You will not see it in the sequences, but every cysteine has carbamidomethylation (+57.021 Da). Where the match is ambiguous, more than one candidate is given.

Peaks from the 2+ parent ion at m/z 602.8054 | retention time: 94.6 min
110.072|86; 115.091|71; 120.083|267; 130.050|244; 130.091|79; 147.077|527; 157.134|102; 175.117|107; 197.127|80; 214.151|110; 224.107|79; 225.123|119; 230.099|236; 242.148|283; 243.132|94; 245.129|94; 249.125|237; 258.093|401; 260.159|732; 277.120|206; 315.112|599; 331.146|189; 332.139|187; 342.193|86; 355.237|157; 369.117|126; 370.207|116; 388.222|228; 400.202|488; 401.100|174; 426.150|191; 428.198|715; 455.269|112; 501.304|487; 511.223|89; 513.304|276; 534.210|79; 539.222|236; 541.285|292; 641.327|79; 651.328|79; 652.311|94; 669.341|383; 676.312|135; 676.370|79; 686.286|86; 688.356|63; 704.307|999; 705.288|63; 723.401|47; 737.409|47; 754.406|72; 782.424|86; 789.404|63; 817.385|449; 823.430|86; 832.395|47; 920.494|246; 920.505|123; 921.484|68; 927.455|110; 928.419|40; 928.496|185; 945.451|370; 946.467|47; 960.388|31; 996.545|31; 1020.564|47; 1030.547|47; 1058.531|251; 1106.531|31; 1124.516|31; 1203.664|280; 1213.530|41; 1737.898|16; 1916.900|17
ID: FEPCGLIQLQ, confident
PTMs: only the fixed ones | Theoretical neutral mass: 1203.5958 Da | Precursor mass error: +0.4 ppm | Matched intensity: 64% | Bond coverage: 6 of 9 | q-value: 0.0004 | Termini: one end was not made by the enzyme
Annotated peaks: immonium F = 120.083, y1-NH3 = 130.050, y1 = 147.077, y2-H2O = 242.148, y2-NH3 = 243.132, a2 = 249.125, int(PC) = 258.093, y2 = 260.159, b2 = 277.120, int(PCG) = 315.112, int(CGL) = 331.146, int(LIQ) = 355.237, y3-H2O = 370.207, y3 = 388.222, int(PCGL) = 428.198, y4 = 501.304, b4 = 534.210, int(PCGLI) = 541.285, int(PCGLIQ) = 669.341, a6 = 676.312, b6-H2O = 686.286, b6 = 704.307, b7 = 817.385, b8-H2O = 927.455, b8-NH3 = 928.419, y8 = 928.496, b8 = 945.451, a9 = 1030.547, b9 = 1058.531

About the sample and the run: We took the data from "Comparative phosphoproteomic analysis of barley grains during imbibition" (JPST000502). The study asks how after-ripening, which reduces grain dormancy, changes phosphosignaling in barley embryos during water imbibition. Freshly harvested and after-ripened half-grains were imbibed for 0, 1, 3 and 10 h, and the phosphoproteomes of the dissected embryos were compared. Embryos from imbibed half-grains were extracted in 8 M urea, digested with Lys-C and trypsin, and SDB-XC desalted. Phosphopeptides were enriched by HAMMOC titania tips and analysed by LC-MS/MS on a TripleTOF 5600. The sample was digested using trypsin. Data were collected on TripleTOF 5600.